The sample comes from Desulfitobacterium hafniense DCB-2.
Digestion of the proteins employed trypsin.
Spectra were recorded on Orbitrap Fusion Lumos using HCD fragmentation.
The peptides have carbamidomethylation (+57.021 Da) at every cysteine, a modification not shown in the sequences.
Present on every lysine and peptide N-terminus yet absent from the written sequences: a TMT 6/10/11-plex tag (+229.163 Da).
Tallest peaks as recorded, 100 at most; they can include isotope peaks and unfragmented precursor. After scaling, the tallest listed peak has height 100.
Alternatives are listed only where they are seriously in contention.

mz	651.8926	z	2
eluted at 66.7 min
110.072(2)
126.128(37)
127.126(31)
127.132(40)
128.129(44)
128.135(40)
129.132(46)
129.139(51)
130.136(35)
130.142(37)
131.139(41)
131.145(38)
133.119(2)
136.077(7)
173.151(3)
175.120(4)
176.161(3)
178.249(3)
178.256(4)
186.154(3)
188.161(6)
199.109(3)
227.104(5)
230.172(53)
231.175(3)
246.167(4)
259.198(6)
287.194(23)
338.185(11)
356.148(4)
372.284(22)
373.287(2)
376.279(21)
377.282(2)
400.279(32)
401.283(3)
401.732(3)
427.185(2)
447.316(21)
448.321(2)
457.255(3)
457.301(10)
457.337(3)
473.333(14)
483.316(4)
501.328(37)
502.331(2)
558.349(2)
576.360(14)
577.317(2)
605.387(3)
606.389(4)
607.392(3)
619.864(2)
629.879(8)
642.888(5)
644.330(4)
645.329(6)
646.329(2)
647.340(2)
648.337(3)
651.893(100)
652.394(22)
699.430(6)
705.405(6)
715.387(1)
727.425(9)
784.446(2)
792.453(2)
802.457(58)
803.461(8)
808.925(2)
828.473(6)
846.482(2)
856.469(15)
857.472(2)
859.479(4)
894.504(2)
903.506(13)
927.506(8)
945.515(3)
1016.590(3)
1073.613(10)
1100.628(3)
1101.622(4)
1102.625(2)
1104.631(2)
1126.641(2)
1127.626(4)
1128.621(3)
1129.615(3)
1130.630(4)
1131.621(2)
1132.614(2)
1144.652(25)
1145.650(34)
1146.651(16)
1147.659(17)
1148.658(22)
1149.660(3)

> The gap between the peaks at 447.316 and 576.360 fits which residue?
The observed gap, 129.044, agrees with the residue mass of glutamate (E), 129.043.

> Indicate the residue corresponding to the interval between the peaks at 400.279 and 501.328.
The difference is 101.049, which corresponds to threonine (T), residue mass 101.048.

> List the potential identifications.
GLTPEEAK
Est. probability: 0.99
Could also be: none close

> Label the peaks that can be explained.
[(126.13, "tag reporter"), (127.13, "tag reporter"), (127.13, "tag reporter"), (128.13, "tag reporter"), (128.14, "tag reporter"), (129.13, "tag reporter"), (129.14, "tag reporter"), (130.14, "tag reporter"), (130.14, "tag reporter"), (131.14, "tag reporter"), (131.15, "tag reporter"), (199.11, "internal-TP"), (227.10, "internal-PE"), (230.17, "whole tag"), (231.18, "whole tag M+1"), (259.20, "a_1"), (287.19, "b_1"), (356.15, "internal-PEE"), (372.28, "a_2"), (373.29, "a_2 M+1"), (376.28, "y_1"), (377.28, "y_1 M+1"), (400.28, "b_2"), (401.28, "b_2 M+1"), (401.73, "y_5++"), (427.19, "internal-PEEA"), (447.32, "y_2"), (448.32, "y_2 M+1"), (473.33, "a_3"), (483.32, "b_3-H2O"), (501.33, "b_3"), (502.33, "b_3 M+1"), (558.35, "y_3-H2O"), (576.36, "y_3"), (642.89, "p-H2O++"), (651.89, "p++"), (652.39, "p++ M+1"), (699.43, "a_5"), (705.41, "y_4"), (727.43, "b_5"), (784.45, "y_5-H2O"), (802.46, "y_5"), (803.46, "y_5 M+1"), (828.47, "a_6"), (856.47, "b_6"), (857.47, "b_6 M+1"), (903.51, "y_6"), (927.51, "b_7"), (1016.59, "y_7")]

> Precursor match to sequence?
The mass error is +8.4 ppm, as the calculated m/z is 651.8871.

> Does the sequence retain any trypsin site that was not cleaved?
No.

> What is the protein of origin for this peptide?
Aspartate--tRNA(Asp/Asn) ligase (aspS, B8FQR6), residues 505 to 512.

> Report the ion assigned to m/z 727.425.
The peak at m/z 727.425 is b_5: the first 5 residues (GLTPE), charge 1+.